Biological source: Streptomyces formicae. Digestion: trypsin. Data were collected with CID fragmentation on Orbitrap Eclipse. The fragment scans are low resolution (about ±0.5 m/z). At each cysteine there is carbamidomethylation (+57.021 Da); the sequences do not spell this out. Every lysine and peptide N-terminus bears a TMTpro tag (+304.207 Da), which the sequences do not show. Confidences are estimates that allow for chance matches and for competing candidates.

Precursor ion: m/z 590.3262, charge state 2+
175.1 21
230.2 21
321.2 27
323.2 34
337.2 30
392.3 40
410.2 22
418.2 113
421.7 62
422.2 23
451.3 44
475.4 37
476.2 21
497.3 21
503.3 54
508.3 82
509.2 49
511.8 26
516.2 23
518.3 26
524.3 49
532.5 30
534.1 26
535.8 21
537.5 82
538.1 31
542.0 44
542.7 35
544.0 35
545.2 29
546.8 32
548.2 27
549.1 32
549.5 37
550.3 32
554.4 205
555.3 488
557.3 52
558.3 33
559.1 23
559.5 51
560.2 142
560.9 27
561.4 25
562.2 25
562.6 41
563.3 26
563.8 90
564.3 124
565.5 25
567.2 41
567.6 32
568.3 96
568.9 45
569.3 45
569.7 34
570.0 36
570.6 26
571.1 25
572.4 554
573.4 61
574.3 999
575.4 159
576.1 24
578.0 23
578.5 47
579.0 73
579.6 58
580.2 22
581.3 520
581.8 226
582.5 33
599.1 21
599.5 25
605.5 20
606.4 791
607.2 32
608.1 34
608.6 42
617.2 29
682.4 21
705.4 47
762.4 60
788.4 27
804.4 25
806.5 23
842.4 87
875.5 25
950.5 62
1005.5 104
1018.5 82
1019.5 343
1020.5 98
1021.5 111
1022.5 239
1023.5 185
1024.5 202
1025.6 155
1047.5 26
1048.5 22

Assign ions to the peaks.
175.1 is y1 +R, 475.4 is y3 +HY, 574.3 is y4 +V, 788.4 is y6 +VD, 392.3 is b1 +S, 606.4 is b3 +VD, 705.4 is b4 +V, 842.4 is b5 +H, 1005.5 is b6 +Y, 321.2 is y2-17, 557.3 is y4-17, 581.3 is parent-18(2+), 575.4 is y4 M+1, 607.2 is b3 M+1

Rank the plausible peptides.
SVDVHYR
ID confidence: 90%

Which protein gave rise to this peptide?
Polymerase nucleotidyl transferase domain-containing protein (KY5_1927c, A0A291Q626), residues 92 to 98.

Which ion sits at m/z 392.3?
m/z 392.3 is identified as b1, representing the first residue (S), charge 1+.

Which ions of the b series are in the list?
b1, b3, b4, b5 and b6.

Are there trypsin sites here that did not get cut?
Zero.